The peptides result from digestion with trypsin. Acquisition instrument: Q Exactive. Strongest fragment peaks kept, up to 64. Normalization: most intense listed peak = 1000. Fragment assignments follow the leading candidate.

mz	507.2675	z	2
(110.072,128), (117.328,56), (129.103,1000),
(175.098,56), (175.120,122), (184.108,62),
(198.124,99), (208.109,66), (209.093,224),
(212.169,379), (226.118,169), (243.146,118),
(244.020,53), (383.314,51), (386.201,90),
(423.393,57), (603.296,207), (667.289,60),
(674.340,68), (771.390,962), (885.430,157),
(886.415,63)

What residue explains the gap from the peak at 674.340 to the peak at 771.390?
For a gap of 97.050, the match is proline (P), with residue mass 97.053.

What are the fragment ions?
175.120 = y1 +R, 603.296 = y4 +HYQ, 674.340 = y5 +A, 771.390 = y6 +P, 386.201 = y6^2, 885.430 = y7 +N, 243.146 = b2 +KN, 226.118 = b2-NH3, 110.072 = H immonium

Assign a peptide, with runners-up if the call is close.
KNPAHYQR (near certain, 99%)

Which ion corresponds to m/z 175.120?
The ion y1 accounts for m/z 175.120: the last residue (R), charge 1+.

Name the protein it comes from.
Peptide methionine sulfoxide reductase MsrA (msrA, P54154), residues 152 to 159.

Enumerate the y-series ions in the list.
y1, y4, y5, y6 and y7.